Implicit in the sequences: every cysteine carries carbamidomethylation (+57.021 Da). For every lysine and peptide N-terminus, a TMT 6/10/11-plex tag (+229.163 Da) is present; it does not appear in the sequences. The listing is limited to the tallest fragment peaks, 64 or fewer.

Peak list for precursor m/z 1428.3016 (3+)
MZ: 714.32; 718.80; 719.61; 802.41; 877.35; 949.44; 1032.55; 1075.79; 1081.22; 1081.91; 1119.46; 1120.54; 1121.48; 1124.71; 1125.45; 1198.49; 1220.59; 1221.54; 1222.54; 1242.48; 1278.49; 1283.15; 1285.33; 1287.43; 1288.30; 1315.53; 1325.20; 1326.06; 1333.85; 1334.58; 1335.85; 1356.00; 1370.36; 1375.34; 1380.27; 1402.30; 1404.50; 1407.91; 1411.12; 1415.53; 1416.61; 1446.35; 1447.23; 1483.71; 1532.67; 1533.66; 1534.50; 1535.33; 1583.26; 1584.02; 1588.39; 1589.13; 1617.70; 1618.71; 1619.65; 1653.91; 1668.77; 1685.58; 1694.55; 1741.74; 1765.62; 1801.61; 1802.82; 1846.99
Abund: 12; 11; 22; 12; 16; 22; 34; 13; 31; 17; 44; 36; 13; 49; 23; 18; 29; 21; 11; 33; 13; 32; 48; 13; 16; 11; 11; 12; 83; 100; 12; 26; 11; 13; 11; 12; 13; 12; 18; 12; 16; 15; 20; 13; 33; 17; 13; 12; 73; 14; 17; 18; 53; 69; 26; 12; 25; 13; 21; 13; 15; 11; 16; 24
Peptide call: no confident match

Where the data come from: Source organism: Homo sapiens. Sample details: material: liver biopsy; clinical group: chronic hepatitis C virus infection; treatment: before and after direct-acting antiviral therapy mixed in TMT plex. The measurements were made on Orbitrap Fusion. Expect fragment mass errors of up to 0.5 m/z.